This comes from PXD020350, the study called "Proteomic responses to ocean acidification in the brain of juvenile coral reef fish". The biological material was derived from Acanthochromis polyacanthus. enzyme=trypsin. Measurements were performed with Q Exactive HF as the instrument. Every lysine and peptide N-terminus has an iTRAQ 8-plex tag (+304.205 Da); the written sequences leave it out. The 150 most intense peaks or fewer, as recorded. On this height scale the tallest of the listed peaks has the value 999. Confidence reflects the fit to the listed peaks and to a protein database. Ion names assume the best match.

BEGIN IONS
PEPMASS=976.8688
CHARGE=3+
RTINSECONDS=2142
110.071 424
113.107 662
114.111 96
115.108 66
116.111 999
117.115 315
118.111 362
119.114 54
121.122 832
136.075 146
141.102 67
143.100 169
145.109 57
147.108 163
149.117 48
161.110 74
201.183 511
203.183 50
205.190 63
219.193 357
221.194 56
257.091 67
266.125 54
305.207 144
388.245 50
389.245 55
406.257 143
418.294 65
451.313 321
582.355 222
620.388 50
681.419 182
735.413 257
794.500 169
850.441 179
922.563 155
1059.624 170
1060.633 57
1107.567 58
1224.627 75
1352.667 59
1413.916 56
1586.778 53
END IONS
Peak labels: tag reporter (116.111), tag reporter (121.122), tag reporter (113.107), imm. H (110.071), tag reporter (118.111), y1+ (451.313), tag reporter (117.115), b4+ (735.413), y2+ (582.355), y3+ (681.419), b5+ (850.441), y6+ (1059.624), y4+ (794.500), y5+ (922.563), imm. Y (136.075), b1+ (406.257), tag reporter (114.111), b9+ (1224.627), tag reporter (115.108), b10+ (1352.667), y6+ M+1 (1060.633), y4-NH3++ (389.245), internal-HQ (266.125), tag reporter (119.114), b12+ (1586.778), b3+ (620.388)
Possible peptides:
* TTLDN[Deamidated]SSTVQYAGLIHQLVMK (0.98)
Modifications: deamidation on N5
Theoretical neutral mass: 2927.5888 Da
Matched intensity: 75%
Bonds covered: 13 of 20
Neutral mass: 2927.585 Da
Order not fixed by the main ion series: T2-L3, S6-V9, Y11-A12, G13-I15